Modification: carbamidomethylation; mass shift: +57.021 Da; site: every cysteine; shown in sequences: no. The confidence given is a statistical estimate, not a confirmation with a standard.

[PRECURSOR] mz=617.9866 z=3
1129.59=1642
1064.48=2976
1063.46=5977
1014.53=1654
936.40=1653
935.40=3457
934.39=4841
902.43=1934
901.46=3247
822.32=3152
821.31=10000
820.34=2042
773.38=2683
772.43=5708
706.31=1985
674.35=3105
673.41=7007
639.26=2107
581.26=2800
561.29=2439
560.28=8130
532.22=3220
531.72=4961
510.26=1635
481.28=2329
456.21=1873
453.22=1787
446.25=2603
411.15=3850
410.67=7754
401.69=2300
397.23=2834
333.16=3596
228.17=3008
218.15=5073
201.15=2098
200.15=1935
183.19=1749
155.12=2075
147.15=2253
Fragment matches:
560.28: y5
410.67: b8-H2O^2
673.41: y6
772.43: y7
218.15: y2
531.72: b10-H2O^2
333.16: y3
901.46: y8
674.35: y6+i
581.26: b11-H2O^2
773.38: y7+i
446.25: y4
561.29: y5+i
481.28: b5-H2O
147.15: y1
201.15: y2-NH3
820.34: b8-H2O
706.31: b7-NH3 or y13^2
200.15: b2 or y2-H2O
902.43: y8+i
1014.53: y9
1129.59: y10
Proposed peptides: {"QAEIGHSDIEVINLDAK": "almost certain"}
Modified residues: none; Elemental formula: C79H130N22O29; Calculated mass: 1850.9374 Da; From protein: Chromophore lyase CpcS/CpeS 2 (cpcS2, Q10XT3); Residues: 27-43; Organism: Trichodesmium erythraeum; Measured neutral mass: 1850.938 Da; Stretches of unproven order: Q1-S7

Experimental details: Sample: Trichodesmium erythraeum IMS101. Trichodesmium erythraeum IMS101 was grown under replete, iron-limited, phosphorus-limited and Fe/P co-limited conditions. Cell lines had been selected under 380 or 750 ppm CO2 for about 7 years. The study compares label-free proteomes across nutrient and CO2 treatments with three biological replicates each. Sample details: strain: IMS101. The sample was digested using trypsin. Note that the instrument was Orbitrap Fusion. Fragment tolerance: 0.5 m/z.